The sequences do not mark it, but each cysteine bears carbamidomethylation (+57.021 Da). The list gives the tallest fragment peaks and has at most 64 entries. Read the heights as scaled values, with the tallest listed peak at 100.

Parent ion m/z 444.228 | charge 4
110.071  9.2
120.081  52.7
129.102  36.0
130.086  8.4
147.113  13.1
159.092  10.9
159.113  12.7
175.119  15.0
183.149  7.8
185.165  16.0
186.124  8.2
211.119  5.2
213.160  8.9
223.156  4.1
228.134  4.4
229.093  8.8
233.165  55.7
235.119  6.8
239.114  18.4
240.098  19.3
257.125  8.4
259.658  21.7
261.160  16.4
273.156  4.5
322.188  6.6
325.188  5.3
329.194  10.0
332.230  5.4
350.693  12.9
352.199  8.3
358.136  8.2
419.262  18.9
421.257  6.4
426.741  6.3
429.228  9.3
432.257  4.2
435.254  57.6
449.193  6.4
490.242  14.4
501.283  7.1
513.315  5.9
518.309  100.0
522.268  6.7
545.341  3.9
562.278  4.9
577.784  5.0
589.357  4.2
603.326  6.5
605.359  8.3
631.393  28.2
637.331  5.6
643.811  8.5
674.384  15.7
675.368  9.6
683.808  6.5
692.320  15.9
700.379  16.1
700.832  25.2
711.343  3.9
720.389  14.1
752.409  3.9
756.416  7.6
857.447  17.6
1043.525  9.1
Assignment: IFINNEWHDSVSGKK - 0.99
Modified residues: none
Chemical formula: C80H120N22O24
Monoisotopic mass: 1772.8846 Da
Bonds covered: 10 of 14
Organism: Homo sapiens
Observed mass: 1772.883 Da
Order not shown by the fragments: I1-F2, N5-E6, S10-V11, G13-K14
Peak annotations: 110.071 imm(H), 120.081 imm(F), 129.102 y1-H2O, 130.086 y1-NH3, 147.113 y1, 159.092 imm(W), 233.165 a2, 261.160 b2, 273.156 internal SGK, 332.230 y3, 358.136 internal NNE, 419.262 y4, 429.228 y8++, 522.268 y9++, 577.784 y10-H2O++, 605.359 y6, 643.811 y11++, 692.320 y12-NH3++, 700.832 y12++, 720.389 y7, 857.447 y8, 1043.525 y9

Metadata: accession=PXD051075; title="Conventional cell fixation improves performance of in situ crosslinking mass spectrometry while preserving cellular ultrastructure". Species in the dataset: Escherichia coli and Homo sapiens. The sample: strain: A549; material: cells; treatment: no fixation; dose: 1 mM labeling reagent; time: 30 min labeling; medium: Ham's F-12K with 10% FBS. enzyme=trypsin. Acquisition: HCD on Orbitrap Eclipse.